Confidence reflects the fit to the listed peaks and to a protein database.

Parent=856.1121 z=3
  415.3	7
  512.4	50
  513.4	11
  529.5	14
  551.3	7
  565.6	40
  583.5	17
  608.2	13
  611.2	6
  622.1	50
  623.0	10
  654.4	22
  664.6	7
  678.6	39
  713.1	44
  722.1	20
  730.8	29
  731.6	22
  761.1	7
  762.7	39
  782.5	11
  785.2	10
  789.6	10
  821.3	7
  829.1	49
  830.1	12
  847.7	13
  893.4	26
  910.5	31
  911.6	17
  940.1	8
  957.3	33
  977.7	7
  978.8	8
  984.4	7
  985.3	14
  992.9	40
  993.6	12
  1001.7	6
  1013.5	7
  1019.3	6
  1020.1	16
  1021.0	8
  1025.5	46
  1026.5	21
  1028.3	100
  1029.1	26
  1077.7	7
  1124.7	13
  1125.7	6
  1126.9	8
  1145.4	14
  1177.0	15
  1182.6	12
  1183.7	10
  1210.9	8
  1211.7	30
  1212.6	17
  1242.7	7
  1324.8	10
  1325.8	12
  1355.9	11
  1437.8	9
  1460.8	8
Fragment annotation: 512.4 -> y4, 513.4 -> y4 M+1, 565.6 -> b11^2+, 583.5 -> y5, 611.2 -> y18^3+, 622.1 -> b12^2+, 654.4 -> y6, 678.6 -> b13^2+, 713.1 -> b14-18^2+, 722.1 -> b14^2+, 762.7 -> b15-18^2+, 782.5 -> y7, 785.2 -> y23^3+, 829.1 -> b16^2+, 847.7 -> b8-17, 893.4 -> b18^2+ or y9-17, 910.5 -> y9, 911.6 -> y9 M+1, 957.3 -> b19^2+, 992.9 -> b20^2+, 1001.7 -> b9, 1019.3 -> b21-18^2+, 1020.1 -> y20^2+, 1025.5 -> y10, 1026.5 -> y10 M+1, 1028.3 -> b21^2+, 1124.7 -> y11, 1125.7 -> y11 M+1, 1145.4 -> b23^2+, 1177.0 -> y23^2+, 1210.9 -> b24^2+, 1211.7 -> y12, 1212.6 -> y12 M+1, 1242.7 -> b12, 1324.8 -> y13, 1355.9 -> b13, 1437.8 -> y14
First choice: TIAEIAHQHGAIISVDGAQAAPHMK (secure, 99%)
PTMs: none; Precursor mass error: +0.9 ppm; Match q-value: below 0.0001; Protein: Probable cysteine desulfurase (csd, P63518); Protein positions: 188-212; Protein's organism: Staphylococcus aureus; Measured neutral mass: 2565.314 Da

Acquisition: Biological source: Staphylococcus aureus subsp. aureus str. Newman. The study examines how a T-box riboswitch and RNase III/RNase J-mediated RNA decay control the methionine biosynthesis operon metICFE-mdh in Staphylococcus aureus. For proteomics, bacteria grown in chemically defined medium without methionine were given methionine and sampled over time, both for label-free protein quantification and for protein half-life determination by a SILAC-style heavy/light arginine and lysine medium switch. The sample: strain: Newman; material: cells; medium: chemically defined medium without methionine; treatment: methionine addition after methionine deprivation; dose: 10 mM methionine; time: 240 min after methionine addition; method: Orbitrap Elite, label-free. The peptides come from proteins digested with trypsin. Precursors were fragmented using CID. Low-resolution MS/MS; allow 0.5 m/z on fragment masses.